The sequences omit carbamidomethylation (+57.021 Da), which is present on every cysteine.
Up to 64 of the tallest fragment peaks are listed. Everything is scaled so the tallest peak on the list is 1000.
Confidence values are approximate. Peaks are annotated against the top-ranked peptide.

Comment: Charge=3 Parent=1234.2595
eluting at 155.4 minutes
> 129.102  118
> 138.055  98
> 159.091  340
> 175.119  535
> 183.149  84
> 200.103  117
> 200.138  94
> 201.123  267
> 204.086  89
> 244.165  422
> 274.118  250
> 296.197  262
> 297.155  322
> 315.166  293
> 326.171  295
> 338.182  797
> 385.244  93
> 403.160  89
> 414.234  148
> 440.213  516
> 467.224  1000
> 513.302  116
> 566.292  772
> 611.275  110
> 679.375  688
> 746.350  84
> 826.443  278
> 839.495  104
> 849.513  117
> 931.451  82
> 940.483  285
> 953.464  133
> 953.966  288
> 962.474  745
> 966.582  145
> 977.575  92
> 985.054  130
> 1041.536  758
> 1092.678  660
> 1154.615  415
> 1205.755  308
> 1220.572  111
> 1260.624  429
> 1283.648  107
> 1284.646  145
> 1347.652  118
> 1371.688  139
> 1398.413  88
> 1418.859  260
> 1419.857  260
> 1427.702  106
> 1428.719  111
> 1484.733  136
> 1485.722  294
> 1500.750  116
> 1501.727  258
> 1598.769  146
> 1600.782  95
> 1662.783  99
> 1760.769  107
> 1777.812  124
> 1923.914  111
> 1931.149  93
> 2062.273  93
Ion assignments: 159.09 = immonium W, 175.12 = y_1, 201.12 = b_2, 274.12 = int(SW), 297.16 = b_3-H2O, 315.17 = b_3, 326.17 = int(PLD), 338.18 = y_2, 403.16 = int(SWE), 414.23 = b_4, 440.21 = int(NPLD), 467.22 = y_3, 566.29 = y_4, 679.38 = y_5, 826.44 = y_6, 940.48 = y_7, 953.46 = y_17-H2O++, 953.97 = y_17-NH3++, 962.47 = y_17++, 1041.54 = y_8, 1154.62 = y_9, 1220.57 = y_21++, 1260.62 = b_11, 1283.65 = y_10, 1284.65 = y_10 isotope, 1347.65 = b_12, 1427.70 = y_12, 1484.73 = y_13, 1598.77 = y_14, 1662.78 = b_14
First choice: VTNVTKENCTISWENPLDNGGSEITNFIVEYR selected as M+1
Probability: 85%
Other possibilities: none found
PTMs: only the fixed ones; Chemical formula: C160H247N43O56S; Monoisotopic mass: 3698.7523 Da; Intensity explained: 66%; Bond coverage: 20 of 31; From protein: Titin (TTN, Q8WZ42); Taxon: Homo sapiens; Precursor neutral mass: 3699.757 Da (M+1 peak)

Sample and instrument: Organism(s): Homo sapiens. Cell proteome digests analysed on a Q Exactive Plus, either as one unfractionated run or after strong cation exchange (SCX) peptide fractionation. The sample: method: strong cation exchange fractionation; extract: strong cation exchange peptide fraction; fraction: SCX fraction 5. Enzyme: trypsin. Ion dissociation was performed by HCD.